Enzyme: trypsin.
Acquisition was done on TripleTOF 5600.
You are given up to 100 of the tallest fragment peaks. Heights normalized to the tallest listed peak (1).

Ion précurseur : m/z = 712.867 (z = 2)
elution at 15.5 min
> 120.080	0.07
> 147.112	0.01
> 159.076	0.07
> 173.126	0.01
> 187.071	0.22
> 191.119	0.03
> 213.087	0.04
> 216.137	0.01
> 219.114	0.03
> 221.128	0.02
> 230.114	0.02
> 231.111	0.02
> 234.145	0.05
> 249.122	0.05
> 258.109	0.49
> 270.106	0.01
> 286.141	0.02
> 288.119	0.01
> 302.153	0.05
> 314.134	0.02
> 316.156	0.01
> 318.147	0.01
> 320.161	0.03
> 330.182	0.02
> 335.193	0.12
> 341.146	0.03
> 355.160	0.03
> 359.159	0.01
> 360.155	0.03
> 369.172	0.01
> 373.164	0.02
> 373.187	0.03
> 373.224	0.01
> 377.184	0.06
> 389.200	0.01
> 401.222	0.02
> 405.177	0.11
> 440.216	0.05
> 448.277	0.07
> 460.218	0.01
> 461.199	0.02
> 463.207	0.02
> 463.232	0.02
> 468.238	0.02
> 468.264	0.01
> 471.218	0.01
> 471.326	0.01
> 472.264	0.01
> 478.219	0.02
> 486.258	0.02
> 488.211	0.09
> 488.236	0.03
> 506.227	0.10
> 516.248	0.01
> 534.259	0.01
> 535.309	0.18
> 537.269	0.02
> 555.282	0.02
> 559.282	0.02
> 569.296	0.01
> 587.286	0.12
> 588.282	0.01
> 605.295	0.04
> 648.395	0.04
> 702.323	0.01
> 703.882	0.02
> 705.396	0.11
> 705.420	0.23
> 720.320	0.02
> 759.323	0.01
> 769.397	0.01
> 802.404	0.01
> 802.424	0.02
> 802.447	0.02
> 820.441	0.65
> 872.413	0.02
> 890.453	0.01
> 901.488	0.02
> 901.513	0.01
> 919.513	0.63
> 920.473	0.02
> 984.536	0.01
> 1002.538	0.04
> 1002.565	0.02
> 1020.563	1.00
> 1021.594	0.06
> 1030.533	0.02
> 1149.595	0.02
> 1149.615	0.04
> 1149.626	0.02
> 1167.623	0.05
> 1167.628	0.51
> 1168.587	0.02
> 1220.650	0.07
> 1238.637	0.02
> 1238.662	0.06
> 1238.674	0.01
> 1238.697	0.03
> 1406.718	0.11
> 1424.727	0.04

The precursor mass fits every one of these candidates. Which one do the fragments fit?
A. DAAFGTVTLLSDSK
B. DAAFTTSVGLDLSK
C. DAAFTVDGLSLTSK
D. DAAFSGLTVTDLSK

DAAFTVDGLSLTSK, listed as C. Looking at matched b and y ions, we get 8 for A, 10 for B, 18 for C and 8 for D.

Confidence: confident
Peak annotations: 1020.563 y10 | 820.441 y8 | 919.513 y9 | 1167.628 y11 | 258.109 b3 | 705.420 y7 | 187.071 b2 | 535.309 y5 | 335.193 y3 | 587.286 b6-H2O | 405.177 b4 | 506.227 b5 | 488.211 b5-H2O | 448.277 y4 | 159.076 a2 | 120.080 immonium F | 1220.650 y12-H2O | 1238.662 y12 | 377.184 a4 | 234.145 y2 | 249.122 int FT | 648.395 y6 | 1424.727 p | 605.295 b6 | 1149.615 y11-H2O | 191.119 int AF-CO | 219.114 int AF | 320.161 int AFT | 221.128 int FT-CO | 720.320 b7 | 231.111 int FT-H2O | 286.141 int DGL | 230.114 a3 | 802.424 y8-H2O | 872.413 b9-H2O | 147.112 y1 | 389.200 int SLTS | 216.137 y2-H2O